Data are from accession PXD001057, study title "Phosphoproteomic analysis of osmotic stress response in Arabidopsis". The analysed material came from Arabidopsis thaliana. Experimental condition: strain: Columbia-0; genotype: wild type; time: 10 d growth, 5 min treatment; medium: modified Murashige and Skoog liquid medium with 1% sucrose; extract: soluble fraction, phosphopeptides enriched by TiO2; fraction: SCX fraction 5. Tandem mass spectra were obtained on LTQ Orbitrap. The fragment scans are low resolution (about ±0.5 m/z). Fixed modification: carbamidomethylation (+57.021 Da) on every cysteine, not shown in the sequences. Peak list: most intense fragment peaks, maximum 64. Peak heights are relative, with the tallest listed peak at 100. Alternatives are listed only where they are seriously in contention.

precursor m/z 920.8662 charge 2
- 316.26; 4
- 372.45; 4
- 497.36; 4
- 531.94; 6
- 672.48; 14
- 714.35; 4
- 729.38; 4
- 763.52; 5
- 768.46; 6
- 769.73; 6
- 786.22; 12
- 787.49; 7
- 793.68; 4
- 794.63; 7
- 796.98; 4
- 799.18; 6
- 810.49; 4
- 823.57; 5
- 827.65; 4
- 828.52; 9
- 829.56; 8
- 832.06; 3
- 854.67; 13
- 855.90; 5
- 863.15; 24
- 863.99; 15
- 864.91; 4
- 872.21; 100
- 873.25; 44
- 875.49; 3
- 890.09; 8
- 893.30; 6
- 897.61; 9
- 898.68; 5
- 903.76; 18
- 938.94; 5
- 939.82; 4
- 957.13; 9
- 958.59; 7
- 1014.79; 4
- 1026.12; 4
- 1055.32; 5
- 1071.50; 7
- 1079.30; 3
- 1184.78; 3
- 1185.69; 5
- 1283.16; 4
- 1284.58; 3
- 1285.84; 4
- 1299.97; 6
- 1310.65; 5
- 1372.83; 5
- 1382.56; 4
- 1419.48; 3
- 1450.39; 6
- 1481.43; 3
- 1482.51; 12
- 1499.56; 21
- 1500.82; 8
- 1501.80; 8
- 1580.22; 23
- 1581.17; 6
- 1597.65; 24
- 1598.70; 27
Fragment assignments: 872.21 [p-H3PO4 2+], 1598.70 [b14 M+1], 1597.65 [b14], 1499.56 [b14-H3PO4], 672.48 [y6], 786.22 [y7], 897.61 [y8-H2O], 828.52 [b8-H3PO4], 1071.50 [b10-H3PO4], 768.46 [y7-H2O], 898.68 [y8-H2O M+1], 1185.69 [b11-H3PO4], 763.52 [y13 2+], 1055.32 [b9], 316.26 [b3], 372.45 [y3], 729.38 [b7-H3PO4], 714.35 [y13-H3PO4 2+]
Sequence: ADESES(ph)QVENNDAQPK, probability 0.80; ADES(ph)ESQVENNDAQPK, probability 0.20
The peaks do not settle the modification site.
Species: Arabidopsis thaliana